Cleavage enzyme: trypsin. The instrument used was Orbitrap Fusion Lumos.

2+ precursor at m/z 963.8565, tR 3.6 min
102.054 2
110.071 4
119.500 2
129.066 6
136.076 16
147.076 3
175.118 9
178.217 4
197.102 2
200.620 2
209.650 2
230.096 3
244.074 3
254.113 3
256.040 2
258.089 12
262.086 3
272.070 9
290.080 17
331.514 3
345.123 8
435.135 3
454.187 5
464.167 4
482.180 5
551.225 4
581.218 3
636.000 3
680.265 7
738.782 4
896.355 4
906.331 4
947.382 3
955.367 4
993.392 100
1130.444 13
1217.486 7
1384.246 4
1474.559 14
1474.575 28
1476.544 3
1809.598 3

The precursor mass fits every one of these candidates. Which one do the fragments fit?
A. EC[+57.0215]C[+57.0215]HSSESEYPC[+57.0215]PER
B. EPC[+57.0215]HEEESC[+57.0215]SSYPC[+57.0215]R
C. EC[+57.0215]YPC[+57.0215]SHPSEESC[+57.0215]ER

C

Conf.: 99%
Fragment assignments: y1+ (175.118); y4+ (551.225); y5+ (680.265); y7+ (896.355); y8+ (993.392); y9+ (1130.444); y10+ (1217.486); y12+ (1474.575); b2+ (290.080); b2-H2O+ (272.070); b3-H2O+ (435.135); a1+ (102.054); a2+ (262.086); int. PC[+57.0215]-CO (230.096); int. PC[+57.0215] (258.089); int. PC[+57.0215]S (345.123); int. PC[+57.0215]SH (482.180); immonium H (110.071); immonium Y (136.076)